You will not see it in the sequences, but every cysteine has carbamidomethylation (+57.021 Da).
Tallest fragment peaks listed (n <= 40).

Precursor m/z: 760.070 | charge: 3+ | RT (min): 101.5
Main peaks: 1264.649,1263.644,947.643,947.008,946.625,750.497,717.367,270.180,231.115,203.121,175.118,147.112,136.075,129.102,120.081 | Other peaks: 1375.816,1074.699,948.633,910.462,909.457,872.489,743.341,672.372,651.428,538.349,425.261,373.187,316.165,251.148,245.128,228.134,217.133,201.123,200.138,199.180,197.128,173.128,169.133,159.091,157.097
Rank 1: MVVDAANSN[+0.9840]GPFQPVVLLHIR
Match confidence: 75%
Next best: MVVDAAN[+0.9840]SNGPFQPVVLLHIR - 15%
Measured neutral mass: 2277.188 Da
Ion assignments (top candidate):
- 120.081: F immonium
- 169.133: internal PV-CO
- 175.118: y1
- 197.128: internal PV
- 203.121: a2
- 217.133: internal PF-CO
- 231.115: b2
- 245.128: internal PF
- 251.148: internal LH
- 373.187: internal PFQ
- 425.261: y3
- 538.349: y4
- 651.428: y5
- 750.497: y6
- 946.625: y8
- 1375.816: y12

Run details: Organism: Homo sapiens. Proteins were digested with trypsin. These are HCD spectra.